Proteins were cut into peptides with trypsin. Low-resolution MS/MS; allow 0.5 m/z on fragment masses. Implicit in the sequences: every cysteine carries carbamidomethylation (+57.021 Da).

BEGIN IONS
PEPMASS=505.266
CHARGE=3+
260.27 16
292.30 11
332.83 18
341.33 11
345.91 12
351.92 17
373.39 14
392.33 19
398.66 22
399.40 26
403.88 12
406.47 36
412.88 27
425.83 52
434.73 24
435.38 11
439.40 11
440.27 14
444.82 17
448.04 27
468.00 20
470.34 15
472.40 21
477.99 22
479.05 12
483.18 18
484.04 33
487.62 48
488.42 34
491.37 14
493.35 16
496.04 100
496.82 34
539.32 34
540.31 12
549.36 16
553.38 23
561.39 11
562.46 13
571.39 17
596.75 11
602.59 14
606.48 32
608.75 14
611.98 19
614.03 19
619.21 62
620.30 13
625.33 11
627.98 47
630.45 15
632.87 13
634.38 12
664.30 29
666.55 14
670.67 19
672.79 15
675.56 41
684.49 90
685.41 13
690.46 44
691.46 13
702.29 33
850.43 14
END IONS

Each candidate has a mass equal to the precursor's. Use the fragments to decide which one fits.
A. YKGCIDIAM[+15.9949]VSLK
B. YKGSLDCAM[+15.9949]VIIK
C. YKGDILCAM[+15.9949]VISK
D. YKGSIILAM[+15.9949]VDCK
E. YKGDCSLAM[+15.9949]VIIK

Option B: YKGSLDCAM[+15.9949]VIIK. Compare the matched b and y ions: 10 for A, 21 for B, 11 for C, 8 for D and 14 for E.

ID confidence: 0.90
Fragment assignments:
ion	m/z
y2	260.27
b2	292.30
b6^2+	332.83
y6^2+	345.91
y3	373.39
b7^2+	412.88
y7^2+	425.83
y4	472.40
y8^2+	483.18
b5	549.36
b10^2+	571.39
y11^2+	611.98
y5	619.21
y5 M+1	620.30
b11^2+	627.98
b6	664.30
b12-18^2+ or y12^2+	675.56
b12^2+	684.49
y6	690.46
y6 M+1	691.46
y7	850.43